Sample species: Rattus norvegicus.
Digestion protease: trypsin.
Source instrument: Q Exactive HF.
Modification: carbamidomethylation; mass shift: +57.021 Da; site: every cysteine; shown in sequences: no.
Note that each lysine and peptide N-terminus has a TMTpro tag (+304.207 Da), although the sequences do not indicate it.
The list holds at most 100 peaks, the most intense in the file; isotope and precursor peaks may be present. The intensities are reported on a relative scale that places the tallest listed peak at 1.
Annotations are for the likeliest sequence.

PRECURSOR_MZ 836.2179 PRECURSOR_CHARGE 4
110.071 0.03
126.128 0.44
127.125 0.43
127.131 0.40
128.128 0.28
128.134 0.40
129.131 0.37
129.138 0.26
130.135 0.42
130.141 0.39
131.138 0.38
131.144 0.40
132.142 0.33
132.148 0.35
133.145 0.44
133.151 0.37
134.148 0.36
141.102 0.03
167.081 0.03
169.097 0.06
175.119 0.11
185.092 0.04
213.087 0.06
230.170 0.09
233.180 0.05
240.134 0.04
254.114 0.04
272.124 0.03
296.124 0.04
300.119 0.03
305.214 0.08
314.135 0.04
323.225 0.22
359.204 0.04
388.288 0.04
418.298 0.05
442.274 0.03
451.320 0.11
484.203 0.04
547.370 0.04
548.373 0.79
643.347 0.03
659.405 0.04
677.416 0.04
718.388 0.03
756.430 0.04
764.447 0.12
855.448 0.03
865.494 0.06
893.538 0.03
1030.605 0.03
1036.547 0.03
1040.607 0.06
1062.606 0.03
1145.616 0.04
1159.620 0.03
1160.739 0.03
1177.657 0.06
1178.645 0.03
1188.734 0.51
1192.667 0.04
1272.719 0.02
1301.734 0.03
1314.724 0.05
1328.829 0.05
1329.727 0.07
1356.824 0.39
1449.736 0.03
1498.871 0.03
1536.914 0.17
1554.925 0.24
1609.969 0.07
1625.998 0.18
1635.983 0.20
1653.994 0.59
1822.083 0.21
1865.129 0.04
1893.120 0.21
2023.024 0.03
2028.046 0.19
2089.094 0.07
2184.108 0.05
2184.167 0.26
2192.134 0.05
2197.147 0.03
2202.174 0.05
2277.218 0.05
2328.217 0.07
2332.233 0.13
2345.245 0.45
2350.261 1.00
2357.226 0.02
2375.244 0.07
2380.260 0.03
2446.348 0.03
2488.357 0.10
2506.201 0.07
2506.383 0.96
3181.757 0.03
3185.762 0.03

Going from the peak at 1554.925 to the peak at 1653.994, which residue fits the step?
The gap is 99.069, which matches valine (V), residue mass 99.068.

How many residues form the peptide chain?
It has 24 residues.

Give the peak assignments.
Imm-H = 110.071 | reporter ion = 126.128 | reporter ion = 127.125 | reporter ion = 127.131 | reporter ion = 128.128 | reporter ion = 128.134 | reporter ion = 129.131 | reporter ion = 129.138 | reporter ion = 130.135 | reporter ion = 130.141 | reporter ion = 131.138 | reporter ion = 131.144 | reporter ion = 132.142 | reporter ion = 132.148 | reporter ion = 133.145 | reporter ion = 133.151 | reporter ion = 134.148 | internal PAA = 240.134 | internal PSS-H2O = 254.114 | internal PSS = 272.124 | internal PDT-H2O = 296.124 | internal SPD = 300.119 | tag ion = 305.214 | internal PDT = 314.135 | b1 = 442.274 | y1 = 451.320 | internal PSSPD = 484.203 | y2 = 548.373 | b3 = 643.347 | y3-H2O = 659.405 | y3 = 677.416 | b4 = 756.430 | y4 = 764.447 | y5 = 865.494 | a5 = 1160.739 | b5 = 1188.734 | a7 = 1328.829 | b7 = 1356.824 | y11 = 1449.736 | b9-H2O = 1536.914 | b9 = 1554.925 | a10 = 1625.998 | b10-H2O = 1635.983 | b10 = 1653.994 | b12 = 1822.083 | a13 = 1865.129 | b13 = 1893.120

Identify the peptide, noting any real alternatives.
1. HSNLKPAPTVPAAPSSPDTTSEPK [99%]

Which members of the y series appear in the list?
y1, y2, y3, y4, y5 and y11.